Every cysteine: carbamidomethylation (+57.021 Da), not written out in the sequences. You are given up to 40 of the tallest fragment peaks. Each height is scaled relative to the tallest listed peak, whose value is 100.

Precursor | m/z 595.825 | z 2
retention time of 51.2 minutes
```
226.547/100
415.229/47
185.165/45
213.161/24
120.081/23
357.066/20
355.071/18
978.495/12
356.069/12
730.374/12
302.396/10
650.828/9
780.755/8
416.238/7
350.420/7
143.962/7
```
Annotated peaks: 415.23 (y4), 730.37 (y7 +DTV), 978.50 (y9 +FT), 213.16 (b2 +VL), 185.17 (a2), 120.08 (imm F)
Suggested sequence: VLFTDTVPNGK
Est. probability: 90%
Could also be: nothing close
PTMs: none
Elemental formula: C54H87N13O17
Theoretical neutral mass: 1189.6343 Da
Explained intensity: 45%
Backbone bonds with an ion: 3 of 10
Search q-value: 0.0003
Protein: Pyrrolo-quinoline quinone repeat domain-containing protein (Ferpe_0867, H9UBT8)
Residues: 558-568

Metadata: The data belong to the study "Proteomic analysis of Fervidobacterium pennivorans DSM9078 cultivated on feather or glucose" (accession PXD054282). In terms of species, the sample is from Fervidobacterium pennivorans DSM 9078. Conditions of this sample: strain: DSM 9078; genome: CP003260. Proteins were proteolysed with trypsin. The data come from Orbitrap Exploris 480.